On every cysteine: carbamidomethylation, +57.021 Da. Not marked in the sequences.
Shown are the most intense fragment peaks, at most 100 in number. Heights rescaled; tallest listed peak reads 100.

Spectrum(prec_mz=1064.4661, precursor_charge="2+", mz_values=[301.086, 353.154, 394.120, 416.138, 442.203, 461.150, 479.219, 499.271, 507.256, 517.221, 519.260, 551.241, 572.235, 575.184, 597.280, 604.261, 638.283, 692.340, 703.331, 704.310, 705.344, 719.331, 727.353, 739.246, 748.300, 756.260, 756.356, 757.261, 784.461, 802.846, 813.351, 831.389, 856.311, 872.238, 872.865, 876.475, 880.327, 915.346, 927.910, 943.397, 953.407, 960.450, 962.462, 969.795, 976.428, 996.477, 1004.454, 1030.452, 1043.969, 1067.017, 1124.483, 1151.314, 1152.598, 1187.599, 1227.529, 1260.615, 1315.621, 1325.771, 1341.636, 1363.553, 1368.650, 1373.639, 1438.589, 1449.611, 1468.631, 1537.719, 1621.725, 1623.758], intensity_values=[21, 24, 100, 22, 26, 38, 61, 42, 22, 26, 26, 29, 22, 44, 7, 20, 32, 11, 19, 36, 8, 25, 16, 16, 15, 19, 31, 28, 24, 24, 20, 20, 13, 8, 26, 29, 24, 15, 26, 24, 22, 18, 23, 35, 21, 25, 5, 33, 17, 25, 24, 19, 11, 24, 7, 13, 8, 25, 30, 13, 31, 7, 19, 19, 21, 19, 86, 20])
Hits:
* YDDIPVEATGNNCPPHIES	0.60
* something else	0.40
What each peak is: b(3) (394.12), y(15) (1621.73), y(13)-H2O^2+ (704.31), y(15)-NH3^2+ (802.85), y(10) (1124.48), y(8) (953.41), b(5) (604.26), b(13) (1449.61), b(6) (703.33), b(9) (1004.45)

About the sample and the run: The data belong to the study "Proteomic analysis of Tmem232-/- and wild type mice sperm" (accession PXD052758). Organism of origin: Mus musculus. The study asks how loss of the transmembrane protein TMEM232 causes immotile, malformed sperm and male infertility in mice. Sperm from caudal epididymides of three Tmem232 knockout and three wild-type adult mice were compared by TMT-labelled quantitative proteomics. The sample: material: sperm from caudal epididymis; time: 8 weeks old; multiplexed genotypes: Tmem232 knockout and wild type. Digestion protease: trypsin. Acquisition instrument: timsTOF Pro. Fragments with a clear isotope pattern were recalculated as singly charged ions.